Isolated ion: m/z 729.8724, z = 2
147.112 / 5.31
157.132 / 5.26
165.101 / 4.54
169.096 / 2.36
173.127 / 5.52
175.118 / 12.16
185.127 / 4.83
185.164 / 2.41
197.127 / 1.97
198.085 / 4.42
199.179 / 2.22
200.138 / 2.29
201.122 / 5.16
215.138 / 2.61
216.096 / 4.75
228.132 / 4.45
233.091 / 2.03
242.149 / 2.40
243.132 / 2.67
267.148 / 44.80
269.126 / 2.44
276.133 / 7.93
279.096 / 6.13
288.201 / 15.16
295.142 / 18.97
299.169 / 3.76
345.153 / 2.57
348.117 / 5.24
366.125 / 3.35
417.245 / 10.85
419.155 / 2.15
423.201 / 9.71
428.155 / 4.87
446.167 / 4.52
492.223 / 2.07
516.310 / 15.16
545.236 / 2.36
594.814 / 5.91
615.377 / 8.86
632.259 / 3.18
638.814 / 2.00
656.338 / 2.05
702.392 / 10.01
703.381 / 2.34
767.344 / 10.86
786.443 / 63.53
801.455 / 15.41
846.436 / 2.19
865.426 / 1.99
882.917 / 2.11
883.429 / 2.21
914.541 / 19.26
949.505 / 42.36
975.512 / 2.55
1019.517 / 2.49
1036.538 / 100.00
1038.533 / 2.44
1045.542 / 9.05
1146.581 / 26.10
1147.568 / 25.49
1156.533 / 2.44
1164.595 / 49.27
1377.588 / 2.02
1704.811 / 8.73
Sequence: FFQSYGNVVELR
Conf.: confident
Could also be: none
Modifications: none
Molecular formula: C68H99N17O19
Monoisotopic mass: 1457.7303 Da
Precursor mass error: -0.0 ppm
Explained intensity: 71%
Protein match: Ras GTPase-activating protein-binding protein 1 (G3BP1, Q13283)
Protein positions: 359-370
Protein's organism: Homo sapiens
Measured neutral mass: 1457.730 Da
Specificity: one end was not made by the enzyme
Order not fixed by the main ion series: G6-N7
Annotated peaks: 175.118 = y1+; 198.085 = internal QS-H2O; 215.138 = internal EL-CO; 216.096 = internal QS; 243.132 = internal EL; 267.148 = a2+; 276.133 = internal FQ; 288.201 = y2+; 295.142 = b2+; 417.245 = y3+; 423.201 = b3+; 492.223 = b4-H2O+; 516.310 = y4+; 615.377 = y5+; 656.338 = y11++; 786.443 = y7+; 949.505 = y8+; 1019.517 = y9-NH3+; 1036.538 = y9+; 1146.581 = y10-H2O+; 1147.568 = y10-NH3+; 1164.595 = y10+

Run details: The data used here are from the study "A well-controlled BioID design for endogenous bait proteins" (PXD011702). Species sampled: Homo sapiens. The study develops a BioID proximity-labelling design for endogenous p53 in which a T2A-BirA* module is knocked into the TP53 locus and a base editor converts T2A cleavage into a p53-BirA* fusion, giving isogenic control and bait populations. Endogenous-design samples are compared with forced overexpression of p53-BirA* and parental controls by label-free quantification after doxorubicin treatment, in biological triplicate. Enzymatic digestion was performed using trypsin. Spectra were acquired on Q Exactive. Where isotope peaks gave a fragment's charge, it was converted to its singly charged m/z.